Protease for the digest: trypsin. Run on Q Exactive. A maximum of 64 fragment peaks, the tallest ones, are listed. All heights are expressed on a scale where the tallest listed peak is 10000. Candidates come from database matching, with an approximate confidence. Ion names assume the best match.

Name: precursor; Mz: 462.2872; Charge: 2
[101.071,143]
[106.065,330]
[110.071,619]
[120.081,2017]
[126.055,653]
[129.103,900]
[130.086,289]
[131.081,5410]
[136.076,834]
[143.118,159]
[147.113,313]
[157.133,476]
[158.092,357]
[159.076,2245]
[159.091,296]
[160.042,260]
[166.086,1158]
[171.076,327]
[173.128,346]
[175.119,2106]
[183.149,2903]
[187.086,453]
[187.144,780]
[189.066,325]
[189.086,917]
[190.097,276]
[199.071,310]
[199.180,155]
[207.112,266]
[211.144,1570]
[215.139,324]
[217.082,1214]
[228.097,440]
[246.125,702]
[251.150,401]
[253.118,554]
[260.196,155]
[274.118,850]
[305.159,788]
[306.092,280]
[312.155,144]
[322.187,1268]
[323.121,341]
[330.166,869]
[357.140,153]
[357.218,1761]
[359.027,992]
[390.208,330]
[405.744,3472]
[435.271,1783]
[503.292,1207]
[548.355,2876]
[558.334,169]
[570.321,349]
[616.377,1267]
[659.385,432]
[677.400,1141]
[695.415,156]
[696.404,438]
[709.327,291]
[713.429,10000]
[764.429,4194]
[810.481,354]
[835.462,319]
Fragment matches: y1-NH3 158.092, y1 175.119, a2 183.149, b2 211.144, y6++ 357.218, y3 390.208, y7++ 405.744, y4 503.292, y5 616.377, y6-H2O 695.415, y6-NH3 696.404, y6 713.429, y7 810.481
First choice: LPPLLNTR
P(correct): 99%
PTMs: none
Chemical formula: C42H74N12O11
Mass error: -0.2 ppm
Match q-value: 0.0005
Neutral mass: 922.560 Da
Order taken from the database: N6-T7
Probable co-eluting peptide: SASELIFR, 2+, precursor 461.75. Ions: b2 159.076, y2 322.187, y3 435.271, y4 548.355, y5 677.400, y6 764.429, y7 835.462